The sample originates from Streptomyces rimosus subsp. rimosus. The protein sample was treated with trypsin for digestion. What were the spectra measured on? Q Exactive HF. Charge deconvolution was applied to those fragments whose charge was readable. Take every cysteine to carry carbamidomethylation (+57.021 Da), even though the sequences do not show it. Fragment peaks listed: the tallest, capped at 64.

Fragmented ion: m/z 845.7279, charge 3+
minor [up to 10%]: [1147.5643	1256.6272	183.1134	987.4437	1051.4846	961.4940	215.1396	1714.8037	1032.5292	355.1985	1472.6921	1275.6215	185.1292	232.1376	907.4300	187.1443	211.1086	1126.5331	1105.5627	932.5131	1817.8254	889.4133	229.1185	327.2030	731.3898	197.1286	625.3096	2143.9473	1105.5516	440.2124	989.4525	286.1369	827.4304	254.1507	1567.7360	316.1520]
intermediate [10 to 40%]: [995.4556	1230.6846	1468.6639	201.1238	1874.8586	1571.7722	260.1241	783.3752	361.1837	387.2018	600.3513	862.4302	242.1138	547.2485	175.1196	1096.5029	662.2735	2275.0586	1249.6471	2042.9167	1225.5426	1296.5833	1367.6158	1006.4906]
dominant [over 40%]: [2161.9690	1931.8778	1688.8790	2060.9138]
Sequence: EVGFSETAFVTAAETPDGTHTPDR (prob. 0.99)
Modifications: none
Formula: C109H163N29O41
Theoretical neutral mass: 2534.1561 Da
Intensity explained: 22%
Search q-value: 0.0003
Taxon: Streptomyces rimosus
Order not shown by the fragments: E1-V2, F4-A8, P16-D17, G18-T19, H20-T21, P22-D23
Assigned peaks: [(175.1196, "y1"), (387.2018, "y3"), (625.3096, "y5"), (783.3752, "y7"), (995.4556, "y9"), (1096.5029, "y10"), (1225.5426, "y11"), (1296.5833, "y12"), (1367.6158, "y13"), (1468.6639, "y14"), (1567.7360, "y15"), (1714.8037, "y16"), (229.1185, "b2"), (286.1369, "b3"), (211.1086, "b2-18"), (201.1238, "a2")]